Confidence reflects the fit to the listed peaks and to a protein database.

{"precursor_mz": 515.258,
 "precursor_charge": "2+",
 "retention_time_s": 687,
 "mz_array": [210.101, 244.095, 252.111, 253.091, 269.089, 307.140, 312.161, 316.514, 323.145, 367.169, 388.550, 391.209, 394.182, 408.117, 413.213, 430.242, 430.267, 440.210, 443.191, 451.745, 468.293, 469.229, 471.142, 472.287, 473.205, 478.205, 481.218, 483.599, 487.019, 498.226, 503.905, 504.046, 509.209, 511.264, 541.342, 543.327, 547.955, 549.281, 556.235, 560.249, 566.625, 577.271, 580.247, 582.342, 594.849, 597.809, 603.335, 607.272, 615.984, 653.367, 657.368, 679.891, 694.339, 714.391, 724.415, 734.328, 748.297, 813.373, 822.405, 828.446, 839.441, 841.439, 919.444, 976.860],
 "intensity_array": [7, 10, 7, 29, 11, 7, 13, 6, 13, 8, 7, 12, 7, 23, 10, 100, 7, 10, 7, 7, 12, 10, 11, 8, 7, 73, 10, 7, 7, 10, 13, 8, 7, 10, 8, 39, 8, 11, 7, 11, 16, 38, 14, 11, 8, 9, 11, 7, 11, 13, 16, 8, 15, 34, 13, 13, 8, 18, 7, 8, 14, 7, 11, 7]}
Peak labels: -
Best candidate: not identified
Precursor neutral mass: 1028.501 Da

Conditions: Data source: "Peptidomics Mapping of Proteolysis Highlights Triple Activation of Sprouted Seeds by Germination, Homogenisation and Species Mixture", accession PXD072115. The peptides were measured on timsTOF Pro.